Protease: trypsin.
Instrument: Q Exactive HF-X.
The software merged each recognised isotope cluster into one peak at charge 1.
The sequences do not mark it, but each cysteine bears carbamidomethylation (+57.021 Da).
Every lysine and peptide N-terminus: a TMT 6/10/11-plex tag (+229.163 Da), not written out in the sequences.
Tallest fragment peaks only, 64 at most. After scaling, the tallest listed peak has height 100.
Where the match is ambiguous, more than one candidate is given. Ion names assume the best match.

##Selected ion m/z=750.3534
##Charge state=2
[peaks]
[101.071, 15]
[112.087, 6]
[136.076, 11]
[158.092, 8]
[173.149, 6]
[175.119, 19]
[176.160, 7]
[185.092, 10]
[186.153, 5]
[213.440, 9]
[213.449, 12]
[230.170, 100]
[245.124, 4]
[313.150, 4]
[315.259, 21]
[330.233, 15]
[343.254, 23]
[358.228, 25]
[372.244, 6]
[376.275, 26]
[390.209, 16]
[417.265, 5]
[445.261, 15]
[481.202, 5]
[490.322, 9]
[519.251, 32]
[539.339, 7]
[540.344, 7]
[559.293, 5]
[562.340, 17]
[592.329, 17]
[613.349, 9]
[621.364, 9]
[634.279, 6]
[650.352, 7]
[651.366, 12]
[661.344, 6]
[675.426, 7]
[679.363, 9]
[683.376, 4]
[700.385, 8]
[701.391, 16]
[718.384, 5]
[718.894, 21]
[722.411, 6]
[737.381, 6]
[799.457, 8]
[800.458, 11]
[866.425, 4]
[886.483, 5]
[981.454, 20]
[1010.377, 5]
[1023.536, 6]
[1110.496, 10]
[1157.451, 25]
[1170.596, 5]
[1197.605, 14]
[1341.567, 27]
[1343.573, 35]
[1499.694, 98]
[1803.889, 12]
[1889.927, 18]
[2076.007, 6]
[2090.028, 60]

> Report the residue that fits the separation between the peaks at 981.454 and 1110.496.
Measured gap 129.042 versus residue mass 129.043: a match to glutamate (E).

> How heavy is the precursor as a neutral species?
1498.692 Da. Working: subtract the proton mass 1.00728 from the m/z, then multiply by 2.

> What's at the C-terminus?
R, that is, arginine.

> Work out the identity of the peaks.
175.119 -> y1 +R, 390.209 -> y3 +QS, 519.251 -> y4 +E, 634.279 -> y5 +D, 1010.377 -> y8 +CSE, 1157.451 -> y9 +F, 343.254 -> b1 +I, 490.322 -> b2 +F, 650.352 -> b3 +C, 737.381 -> b4 +S, 866.425 -> b5 +E, 981.454 -> b6 +D, 1110.496 -> b7 +E, 158.092 -> y1-NH3, 245.124 -> y2-NH3, 315.259 -> a1, 1499.694 -> parent, 101.071 -> immonium Q, 112.087 -> immonium R-NH3, 230.170 -> intact tag

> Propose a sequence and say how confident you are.
IFCSEDEQSR (99%)

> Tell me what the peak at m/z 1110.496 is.
The ion observed at m/z 1110.496 is b7. It represents the first 7 residues (IFCSEDE), charge 1+.